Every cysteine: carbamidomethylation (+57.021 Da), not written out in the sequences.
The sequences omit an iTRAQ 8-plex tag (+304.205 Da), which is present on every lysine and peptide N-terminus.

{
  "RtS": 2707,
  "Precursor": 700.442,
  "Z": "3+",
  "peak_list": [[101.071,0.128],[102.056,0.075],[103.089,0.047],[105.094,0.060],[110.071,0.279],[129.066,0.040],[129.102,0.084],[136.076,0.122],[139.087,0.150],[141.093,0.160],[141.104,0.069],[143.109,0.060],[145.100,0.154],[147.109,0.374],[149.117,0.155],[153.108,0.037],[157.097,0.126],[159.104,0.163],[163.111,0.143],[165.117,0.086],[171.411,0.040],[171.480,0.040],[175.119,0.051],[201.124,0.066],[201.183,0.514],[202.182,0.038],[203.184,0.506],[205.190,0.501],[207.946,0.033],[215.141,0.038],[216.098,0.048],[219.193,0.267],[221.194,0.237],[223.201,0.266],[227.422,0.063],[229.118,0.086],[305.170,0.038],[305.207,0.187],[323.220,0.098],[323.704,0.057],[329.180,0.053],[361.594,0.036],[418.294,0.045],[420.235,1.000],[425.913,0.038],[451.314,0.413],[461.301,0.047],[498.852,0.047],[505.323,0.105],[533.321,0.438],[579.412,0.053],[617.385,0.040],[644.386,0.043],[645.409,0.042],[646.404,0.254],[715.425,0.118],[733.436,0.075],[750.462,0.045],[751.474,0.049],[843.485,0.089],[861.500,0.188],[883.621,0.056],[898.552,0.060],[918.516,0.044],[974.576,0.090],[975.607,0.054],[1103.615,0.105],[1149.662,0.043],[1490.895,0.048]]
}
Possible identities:
1. DILSQLEIKK, very strong
Modified residues: only the fixed ones | Molecular formula: C74[13C]21H167N22[15N]3O26 | Explained intensity: 34% | Bonds covered: 9 of 9 | Measured neutral mass: 2098.304 Da | Residues whose order the peaks leave open: none
Peak labels:
imm Q	101.071
imm E	102.056
internal-LSQ	329.180
b1	420.235
y1	451.314
y3²⁺	498.852
a2	505.323
b2	533.321
b3	646.404
b4-H2O	715.425
b4	733.436
b5-H2O	843.485
b5	861.500
y2	883.621
b6	974.576
b7	1103.615

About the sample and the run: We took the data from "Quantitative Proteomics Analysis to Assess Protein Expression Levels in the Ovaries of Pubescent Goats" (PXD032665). Taxon: Capra hircus. Protease: trypsin. Spectra were acquired on Q Exactive HF.